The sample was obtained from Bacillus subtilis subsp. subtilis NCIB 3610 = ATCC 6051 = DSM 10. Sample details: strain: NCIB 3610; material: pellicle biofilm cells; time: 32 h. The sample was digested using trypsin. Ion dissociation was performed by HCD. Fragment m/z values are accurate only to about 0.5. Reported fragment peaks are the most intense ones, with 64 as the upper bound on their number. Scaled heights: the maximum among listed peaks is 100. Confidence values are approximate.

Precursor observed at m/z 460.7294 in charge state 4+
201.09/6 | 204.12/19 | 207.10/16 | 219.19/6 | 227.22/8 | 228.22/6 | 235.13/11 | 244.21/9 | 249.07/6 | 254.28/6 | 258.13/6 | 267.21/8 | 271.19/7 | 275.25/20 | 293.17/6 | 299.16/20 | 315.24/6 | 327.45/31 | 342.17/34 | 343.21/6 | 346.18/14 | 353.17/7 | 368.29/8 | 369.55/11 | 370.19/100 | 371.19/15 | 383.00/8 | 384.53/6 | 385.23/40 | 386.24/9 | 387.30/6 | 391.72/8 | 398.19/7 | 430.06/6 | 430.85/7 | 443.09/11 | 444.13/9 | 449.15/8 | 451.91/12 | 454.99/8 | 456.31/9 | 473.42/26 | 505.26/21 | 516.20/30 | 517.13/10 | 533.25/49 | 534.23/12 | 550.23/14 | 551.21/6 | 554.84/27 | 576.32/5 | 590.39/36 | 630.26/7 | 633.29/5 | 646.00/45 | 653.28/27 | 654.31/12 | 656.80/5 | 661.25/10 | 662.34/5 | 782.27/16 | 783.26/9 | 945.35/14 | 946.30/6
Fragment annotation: 267.21 b5(2+); 299.16 b3; 327.45 y5(2+); 342.17 a4; 353.17 b4-NH3; 370.19 b4; 371.19 b4 13C; 385.23 y3; 386.24 y3 13C; 391.72 y6(2+); 456.31 p-H2O(4+); 473.42 y7(2+); 505.26 a5; 516.20 y4 or b5-NH3; 533.25 b5; 534.23 b5 13C; 554.84 y8(2+); 590.39 y9(2+); 633.29 a6; 653.28 y5; 661.25 b6; 662.34 b6 13C; 782.27 y6; 783.26 y6 13C; 945.35 y7; 946.30 y7 13C
Sequence: RAAAYQAYYEHMPLR
Chance of being right: 0.99
Theoretical neutral mass: 1838.8886 Da | Matched intensity: 61% | Cleavages seen: 9 of 14 | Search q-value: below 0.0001 | Protein match: Alkaline phosphatase D (phoD, P42251) | Protein positions: 291-305 | Measured neutral mass: 1838.888 Da